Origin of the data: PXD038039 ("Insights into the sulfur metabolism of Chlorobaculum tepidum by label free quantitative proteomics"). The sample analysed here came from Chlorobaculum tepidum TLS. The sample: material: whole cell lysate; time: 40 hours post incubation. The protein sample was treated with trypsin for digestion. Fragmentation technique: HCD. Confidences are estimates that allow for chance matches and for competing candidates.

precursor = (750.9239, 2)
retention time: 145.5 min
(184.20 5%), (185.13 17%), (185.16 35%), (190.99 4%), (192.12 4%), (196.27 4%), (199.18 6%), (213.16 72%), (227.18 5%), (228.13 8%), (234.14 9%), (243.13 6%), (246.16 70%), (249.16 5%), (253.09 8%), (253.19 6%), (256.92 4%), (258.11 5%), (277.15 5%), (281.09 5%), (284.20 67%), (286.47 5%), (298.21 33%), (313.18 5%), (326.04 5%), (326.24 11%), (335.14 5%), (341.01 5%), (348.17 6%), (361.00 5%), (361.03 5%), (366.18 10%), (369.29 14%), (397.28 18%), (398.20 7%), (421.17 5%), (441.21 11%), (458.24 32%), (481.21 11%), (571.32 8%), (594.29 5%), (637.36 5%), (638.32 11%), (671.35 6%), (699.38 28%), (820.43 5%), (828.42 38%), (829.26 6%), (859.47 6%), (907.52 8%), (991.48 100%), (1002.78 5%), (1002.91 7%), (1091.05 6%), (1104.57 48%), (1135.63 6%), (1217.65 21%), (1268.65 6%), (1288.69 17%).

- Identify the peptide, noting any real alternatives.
  VLALLYEQLPDAR
Probability: 0.99

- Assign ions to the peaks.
  * 991.48 = y8
* 213.16 = b2
* 246.16 = y2
* 284.20 = b3
* 1104.57 = y9
* 828.42 = y7
* 185.16 = a2
* 298.21 = internal-LAL
* 458.24 = y4
* 699.38 = y6
* 1217.65 = y10
* 397.28 = b4
* 185.13 = internal-LA
* 1288.69 = y11
* 369.29 = a4
* 441.21 = y4-NH3
* 571.32 = y5
* 199.18 = internal-LL-CO
* 227.18 = internal-LL
* 249.16 = internal-LY-CO
* 421.17 = internal-YEQ
* 277.15 = internal-LY
* 258.11 = internal-EQ